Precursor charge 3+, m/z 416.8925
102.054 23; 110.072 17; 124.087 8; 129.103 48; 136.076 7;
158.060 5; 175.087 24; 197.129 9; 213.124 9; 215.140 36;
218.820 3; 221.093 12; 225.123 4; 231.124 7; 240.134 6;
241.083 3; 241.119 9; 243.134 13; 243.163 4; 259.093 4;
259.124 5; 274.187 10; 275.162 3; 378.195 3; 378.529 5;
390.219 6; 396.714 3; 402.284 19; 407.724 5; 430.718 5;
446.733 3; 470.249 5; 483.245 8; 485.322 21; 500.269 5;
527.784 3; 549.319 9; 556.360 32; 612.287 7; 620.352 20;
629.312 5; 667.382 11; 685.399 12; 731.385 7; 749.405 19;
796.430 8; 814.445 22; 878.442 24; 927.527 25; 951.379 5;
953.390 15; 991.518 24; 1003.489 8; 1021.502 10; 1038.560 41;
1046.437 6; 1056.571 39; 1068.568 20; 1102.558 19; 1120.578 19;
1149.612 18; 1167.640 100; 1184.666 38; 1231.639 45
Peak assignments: [(274.187, "y2"), (402.284, "y3"), (549.319, "y4"), (275.162, "y4++"), (620.352, "y5"), (749.405, "y6"), (878.442, "y7"), (991.518, "y8"), (1120.578, "y9"), (500.269, "b4"), (629.312, "b5"), (485.322, "y4-CH4SO"), (243.163, "y4-CH4SO++"), (556.360, "y5-CH4SO"), (685.399, "y6-CH4SO"), (731.385, "y6-H2O"), (814.445, "y7-CH4SO"), (430.718, "y7-H2O++"), (927.527, "y8-CH4SO"), (1056.571, "y9-CH4SO"), (1102.558, "y9-H2O"), (240.134, "b2-H2O"), (241.119, "b2-NH3"), (483.245, "b4-NH3"), (612.287, "b5-NH3"), (102.054, "Imm-E")]
Top hit: KEIEEAM(+15.99)KRV, probability 99%
Precursor mass error: +1.0 ppm; Matched intensity: 41%; Bonds covered: 8 of 9; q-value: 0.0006; From protein: Serine/arginine-rich splicing factor 11 (SRSF11, Q05519); Taxon: Homo sapiens; Stretches of unproven order: R9-V10

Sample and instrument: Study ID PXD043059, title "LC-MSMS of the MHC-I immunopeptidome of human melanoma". The biological source of the sample is Homo sapiens. Sample details: extract: MHC class I immunoprecipitated peptides. Was there a digestion step? No, the peptides were measured without protease treatment. Run on orbitrap.